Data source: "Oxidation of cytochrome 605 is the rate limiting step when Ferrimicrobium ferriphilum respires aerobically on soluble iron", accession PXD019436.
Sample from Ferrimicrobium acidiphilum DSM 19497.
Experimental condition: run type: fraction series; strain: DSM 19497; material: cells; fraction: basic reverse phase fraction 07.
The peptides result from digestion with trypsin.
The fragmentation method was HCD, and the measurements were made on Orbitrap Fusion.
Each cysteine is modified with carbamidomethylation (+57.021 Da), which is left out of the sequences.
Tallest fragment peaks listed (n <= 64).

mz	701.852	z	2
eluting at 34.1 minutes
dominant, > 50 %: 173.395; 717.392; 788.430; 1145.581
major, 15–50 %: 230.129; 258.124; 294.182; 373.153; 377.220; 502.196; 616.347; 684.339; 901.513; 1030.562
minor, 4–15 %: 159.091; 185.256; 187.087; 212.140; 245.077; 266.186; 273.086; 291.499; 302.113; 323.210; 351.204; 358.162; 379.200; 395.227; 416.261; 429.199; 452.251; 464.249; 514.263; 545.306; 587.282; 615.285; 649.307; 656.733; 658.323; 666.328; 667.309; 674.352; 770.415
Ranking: {"AWDELATAEGIAR": "99%"}
Mods: none; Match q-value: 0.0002; Protein: Thiamine-monophosphate kinase (thiL, A0A0D8FYG3); Location: 4-16; Precursor neutral mass: 1401.689 Da
Assigned peaks:
159.091,Imm-W
230.129,a2+
245.077,internal DE
258.124,b2+
302.113,internal WD
358.162,internal DEL
373.153,b3+
416.261,y4+
429.199,internal DELA
502.196,b4+
545.306,y5+
587.282,a5+
615.285,b5+
616.347,y6+
666.328,y12++
717.392,y7+
770.415,y8-H2O+
788.430,y8+
901.513,y9+
1030.562,y10+
1145.581,y11+